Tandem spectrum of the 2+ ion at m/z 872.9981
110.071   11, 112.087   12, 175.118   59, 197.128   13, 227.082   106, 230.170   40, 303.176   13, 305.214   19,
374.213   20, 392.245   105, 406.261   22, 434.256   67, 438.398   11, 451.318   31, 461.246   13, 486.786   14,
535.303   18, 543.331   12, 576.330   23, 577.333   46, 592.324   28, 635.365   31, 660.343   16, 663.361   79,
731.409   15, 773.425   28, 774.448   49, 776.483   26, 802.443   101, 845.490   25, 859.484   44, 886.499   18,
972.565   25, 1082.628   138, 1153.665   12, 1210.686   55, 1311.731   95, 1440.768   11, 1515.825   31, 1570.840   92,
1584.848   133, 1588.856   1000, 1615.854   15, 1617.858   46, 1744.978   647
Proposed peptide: (+304.21)-ETGAPVILQASAGAR
Conf.: 99%
Chemical formula: C69[13C]7H130N20[15N]2O24
Backbone bonds with an ion: 11 of 14
Fragment matches:
110.071   11 = ?, 112.087   12 = Imm-R-NH3, 175.118   59 = y1, 197.128   13 = ?, 227.082   106 = ?, 230.170   40 = ?, 303.176   13 = y3, 305.214   19 = intact tag,
374.213   20 = y4, 392.245   105 = ?, 406.261   22 = a1, 434.256   67 = b1, 438.398   11 = ?, 451.318   31 = ?, 461.246   13 = y5, 486.786   14 = ?,
535.303   18 = b2, 543.331   12 = ?, 576.330   23 = ?, 577.333   46 = y12++, 592.324   28 = b3, 635.365   31 = a4, 660.343   16 = y7, 663.361   79 = b4,
731.409   15 = ?, 773.425   28 = y8, 774.448   49 = ?, 776.483   26 = ?, 802.443   101 = ?, 845.490   25 = ?, 859.484   44 = b6, 886.499   18 = ?,
972.565   25 = b7, 1082.628   138 = y11, 1153.665   12 = y12, 1210.686   55 = y13, 1311.731   95 = y14, 1440.768   11 = ?, 1515.825   31 = ?, 1570.840   92 = ?,
1584.848   133 = ?, 1588.856   1000 = ?, 1615.854   15 = ?, 1617.858   46 = ?, 1744.978   647 = p

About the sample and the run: Peptides were produced with trypsin as the protease. Instrument: Orbitrap Exploris 480. Note that fragments of known charge are reported as if singly charged.